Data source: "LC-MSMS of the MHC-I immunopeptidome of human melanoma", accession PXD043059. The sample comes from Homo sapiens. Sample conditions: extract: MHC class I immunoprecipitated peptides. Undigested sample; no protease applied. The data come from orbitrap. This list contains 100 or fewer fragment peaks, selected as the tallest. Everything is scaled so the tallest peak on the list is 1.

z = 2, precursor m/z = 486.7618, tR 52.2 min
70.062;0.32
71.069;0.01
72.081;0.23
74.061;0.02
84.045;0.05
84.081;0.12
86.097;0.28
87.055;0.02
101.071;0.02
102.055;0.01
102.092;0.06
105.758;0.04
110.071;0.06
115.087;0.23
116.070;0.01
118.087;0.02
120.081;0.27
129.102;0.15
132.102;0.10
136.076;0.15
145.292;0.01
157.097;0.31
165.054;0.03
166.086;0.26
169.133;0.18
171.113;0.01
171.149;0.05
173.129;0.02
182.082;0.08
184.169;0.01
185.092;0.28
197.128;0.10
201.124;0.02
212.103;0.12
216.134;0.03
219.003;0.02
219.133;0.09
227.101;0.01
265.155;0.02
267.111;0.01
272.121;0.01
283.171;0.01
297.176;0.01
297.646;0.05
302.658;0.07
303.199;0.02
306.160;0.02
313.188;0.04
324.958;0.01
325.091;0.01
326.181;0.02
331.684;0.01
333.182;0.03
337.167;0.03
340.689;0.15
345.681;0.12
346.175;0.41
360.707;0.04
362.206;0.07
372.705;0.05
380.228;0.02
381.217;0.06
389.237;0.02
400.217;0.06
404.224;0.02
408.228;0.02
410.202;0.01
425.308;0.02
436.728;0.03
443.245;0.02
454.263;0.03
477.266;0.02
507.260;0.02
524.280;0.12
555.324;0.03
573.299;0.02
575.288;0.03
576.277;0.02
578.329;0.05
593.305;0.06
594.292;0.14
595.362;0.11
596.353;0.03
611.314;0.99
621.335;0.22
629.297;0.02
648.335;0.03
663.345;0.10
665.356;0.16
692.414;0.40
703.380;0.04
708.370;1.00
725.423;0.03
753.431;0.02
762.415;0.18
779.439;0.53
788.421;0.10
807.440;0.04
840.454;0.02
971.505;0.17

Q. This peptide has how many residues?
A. Length: 9 residues.

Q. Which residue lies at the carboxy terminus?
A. F = phenylalanine.

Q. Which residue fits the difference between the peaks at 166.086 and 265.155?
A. gap=99.069; residue=valine (V); residue mass=99.068

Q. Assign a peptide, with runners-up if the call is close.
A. SPSKPNPVF (near certain)

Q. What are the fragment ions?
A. 72.08 [Imm-V]; 84.08 [Imm-K-NH3]; 87.06 [Imm-N]; 120.08 [Imm-F]; 157.10 [a_2+]; 166.09 [y_1+]; 169.13 [internal-PV-CO]; 185.09 [b_2+]; 197.13 [internal-PV]; 212.10 [internal-PN]; 216.13 [internal-SK]; 265.16 [y_2+]; 272.12 [b_3+]; 297.65 [b_6-NH3++]; 306.16 [b_6++]; 313.19 [internal-PSK]; 345.68 [b_7-H2O++]; 346.18 [b_7-NH3++]; 362.21 [y_3+]; 400.22 [b_4+]; 404.22 [b_8++]; 443.25 [y_8++]; 524.28 [internal-PSKPN]; 573.30 [y_5+]; 593.31 [b_6-H2O+]; 594.29 [b_6-NH3+]; 611.31 [b_6+]; 621.34 [internal-PSKPNP]; 708.37 [b_7+]; 779.44 [a_8+]; 788.42 [y_7+]; 807.44 [b_8+]

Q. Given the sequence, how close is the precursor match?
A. Using the theoretical m/z of 486.7611, one obtains an error of +1.5 ppm.

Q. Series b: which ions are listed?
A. b2, b3, b4, b6, b7 and b8.

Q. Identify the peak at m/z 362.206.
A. m/z 362.206 is due to y_3+, that is, the last 3 residues (PVF), charge 1+.